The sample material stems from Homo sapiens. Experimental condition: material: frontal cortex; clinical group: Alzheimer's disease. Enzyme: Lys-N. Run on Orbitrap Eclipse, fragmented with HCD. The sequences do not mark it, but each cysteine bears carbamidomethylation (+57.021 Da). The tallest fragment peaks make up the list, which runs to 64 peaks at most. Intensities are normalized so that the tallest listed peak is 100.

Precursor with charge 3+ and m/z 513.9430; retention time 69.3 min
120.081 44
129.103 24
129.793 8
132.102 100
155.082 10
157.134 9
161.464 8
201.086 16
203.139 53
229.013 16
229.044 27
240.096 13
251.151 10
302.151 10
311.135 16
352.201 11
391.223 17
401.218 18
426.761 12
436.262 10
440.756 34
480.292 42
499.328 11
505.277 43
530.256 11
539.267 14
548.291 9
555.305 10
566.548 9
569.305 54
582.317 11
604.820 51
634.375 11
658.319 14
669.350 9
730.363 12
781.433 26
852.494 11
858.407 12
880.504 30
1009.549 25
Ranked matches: {"KTHLPGFVEQAEAL": "99%"}
PTMs: none
Chemical formula: C70H110N18O21
Precursor error: -1.4 ppm
Backbone bonds with an ion: 8 of 13
Order not shown by the fragments: K1-L4, P5-F7
Marked peaks:
y1 132.102
b10(2+) 569.305
y2 203.139
b11(2+) 604.820
immonium F 120.081
b9(2+) 505.277
b4 480.292
b8(2+) 440.756
b8 880.504
b7 781.433
b9 1009.549
int PGFV 401.218
b7(2+) 391.223
int AE 201.086
int PGFVEQ 658.319
int PGF 302.151
int PG 155.082
int HL 251.151
b12(2+) 669.350